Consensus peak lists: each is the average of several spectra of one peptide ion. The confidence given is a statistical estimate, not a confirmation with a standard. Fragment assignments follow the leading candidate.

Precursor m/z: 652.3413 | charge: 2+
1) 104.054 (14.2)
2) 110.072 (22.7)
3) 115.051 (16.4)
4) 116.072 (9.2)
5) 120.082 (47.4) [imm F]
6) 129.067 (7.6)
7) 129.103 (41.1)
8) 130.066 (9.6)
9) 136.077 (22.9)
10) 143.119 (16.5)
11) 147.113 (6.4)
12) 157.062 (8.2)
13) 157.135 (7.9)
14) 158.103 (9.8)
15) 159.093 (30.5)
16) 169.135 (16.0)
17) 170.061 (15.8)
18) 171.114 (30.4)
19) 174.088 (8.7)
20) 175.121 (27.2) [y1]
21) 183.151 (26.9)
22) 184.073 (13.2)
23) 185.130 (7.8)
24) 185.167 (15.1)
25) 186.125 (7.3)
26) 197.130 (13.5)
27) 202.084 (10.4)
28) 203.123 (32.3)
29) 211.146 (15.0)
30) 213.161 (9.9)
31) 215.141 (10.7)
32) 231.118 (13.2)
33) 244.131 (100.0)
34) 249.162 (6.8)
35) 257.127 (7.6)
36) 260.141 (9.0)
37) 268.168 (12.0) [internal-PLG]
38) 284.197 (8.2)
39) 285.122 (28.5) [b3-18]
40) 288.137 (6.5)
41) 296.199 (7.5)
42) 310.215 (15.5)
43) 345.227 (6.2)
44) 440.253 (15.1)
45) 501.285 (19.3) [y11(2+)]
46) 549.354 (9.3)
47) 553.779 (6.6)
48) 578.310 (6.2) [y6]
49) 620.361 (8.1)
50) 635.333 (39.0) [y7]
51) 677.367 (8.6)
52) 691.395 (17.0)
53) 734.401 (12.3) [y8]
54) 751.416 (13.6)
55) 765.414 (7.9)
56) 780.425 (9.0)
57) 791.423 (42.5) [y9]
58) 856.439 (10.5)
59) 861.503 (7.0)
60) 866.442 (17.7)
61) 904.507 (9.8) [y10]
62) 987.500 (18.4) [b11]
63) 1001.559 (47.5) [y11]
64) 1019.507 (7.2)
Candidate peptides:
1) AST(+43.01)PLGVGGFGAAR - 0.99
Elemental formula: C56H90N18O18; Calculated monoisotopic mass: 1302.6680 Da; Bond coverage: 8 of 13; Protein match: 3-oxoacyl-[acyl-carrier-protein] synthase 2 (fabF, P0AAI5); Organism: Escherichia coli; Stretches of unproven order: A1-T3, G9-G11

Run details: The biological source of the sample is Escherichia coli. How were the ions fragmented? By HCD.